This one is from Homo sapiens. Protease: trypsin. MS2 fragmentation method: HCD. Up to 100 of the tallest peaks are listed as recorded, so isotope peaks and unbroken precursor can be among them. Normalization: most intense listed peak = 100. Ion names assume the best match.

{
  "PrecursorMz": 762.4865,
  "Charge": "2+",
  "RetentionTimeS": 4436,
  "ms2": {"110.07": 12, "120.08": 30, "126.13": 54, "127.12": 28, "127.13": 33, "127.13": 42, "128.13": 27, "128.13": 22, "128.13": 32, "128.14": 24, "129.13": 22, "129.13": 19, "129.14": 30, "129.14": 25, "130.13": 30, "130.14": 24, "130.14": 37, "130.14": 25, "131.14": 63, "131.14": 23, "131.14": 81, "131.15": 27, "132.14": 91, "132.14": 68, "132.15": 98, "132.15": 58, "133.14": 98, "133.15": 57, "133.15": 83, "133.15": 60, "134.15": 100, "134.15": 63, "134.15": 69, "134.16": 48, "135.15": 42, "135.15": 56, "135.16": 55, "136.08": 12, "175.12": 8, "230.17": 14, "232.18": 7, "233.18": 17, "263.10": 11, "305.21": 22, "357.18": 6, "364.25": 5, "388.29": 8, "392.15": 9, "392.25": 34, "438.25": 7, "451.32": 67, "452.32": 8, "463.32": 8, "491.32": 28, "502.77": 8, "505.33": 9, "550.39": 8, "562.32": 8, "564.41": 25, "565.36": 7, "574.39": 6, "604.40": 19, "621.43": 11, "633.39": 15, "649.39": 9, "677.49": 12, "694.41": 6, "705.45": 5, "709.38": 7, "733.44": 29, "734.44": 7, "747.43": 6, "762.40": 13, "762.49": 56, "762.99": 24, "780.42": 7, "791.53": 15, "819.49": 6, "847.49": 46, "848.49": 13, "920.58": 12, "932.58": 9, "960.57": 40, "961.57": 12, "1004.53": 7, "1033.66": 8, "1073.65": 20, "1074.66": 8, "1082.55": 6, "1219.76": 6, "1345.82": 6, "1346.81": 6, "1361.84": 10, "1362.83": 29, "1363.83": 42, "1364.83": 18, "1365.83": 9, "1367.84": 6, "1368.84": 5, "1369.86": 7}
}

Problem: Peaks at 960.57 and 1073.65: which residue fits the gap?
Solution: Spacing 113.08 -> leucine or isoleucine (L/I), residue mass 113.08.

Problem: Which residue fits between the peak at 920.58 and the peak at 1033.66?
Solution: The observed gap, 113.08, agrees with the residue mass of leucine or isoleucine (L/I), 113.08.

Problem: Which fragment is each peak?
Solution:
451.32 y1+
564.41 y2+
677.49 y3+
791.53 y4+
920.58 y5+
1033.66 y6+
392.25 b1+
491.32 b2+
604.40 b3+
733.44 b4+
847.49 b5+
960.57 b6+
1073.65 b7+
364.25 a1+
463.32 a2+
705.45 a4+
819.49 a5+
932.58 a6+
762.49 p++
357.18 int. LEN
305.21 tag ion
126.13 reporter
127.12 reporter
127.13 reporter
127.13 reporter
128.13 reporter
128.13 reporter
128.13 reporter
128.14 reporter
129.13 reporter
129.13 reporter
129.14 reporter
129.14 reporter
130.13 reporter
130.14 reporter
130.14 reporter
130.14 reporter
131.14 reporter
131.14 reporter
131.14 reporter
131.15 reporter
132.14 reporter
132.14 reporter
132.15 reporter
132.15 reporter
133.14 reporter
133.15 reporter
133.15 reporter
133.15 reporter
134.15 reporter
134.15 reporter
134.15 reporter
134.16 reporter
135.15 reporter
135.15 reporter
135.16 reporter
452.32 y1+ iso1
734.44 b4+ iso1
762.99 p++ iso1
848.49 b5+ iso1
961.57 b6+ iso1
1074.66 b7+ iso1

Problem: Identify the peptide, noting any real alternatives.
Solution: (tmtpro)-SVLENLIK(tmtpro) - high

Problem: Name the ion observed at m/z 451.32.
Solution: The peak at m/z 451.32 is the ion y1+, which here means the last residue (K), charge 1+.

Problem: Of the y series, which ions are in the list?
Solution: y1, y2, y3, y4, y5 and y6.

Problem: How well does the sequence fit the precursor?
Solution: Theory gives m/z 762.4863; the error is then +0.3 ppm.

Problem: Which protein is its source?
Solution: Unconventional myosin-Vb (MYO5B, Q9ULV0), residues 727 to 734.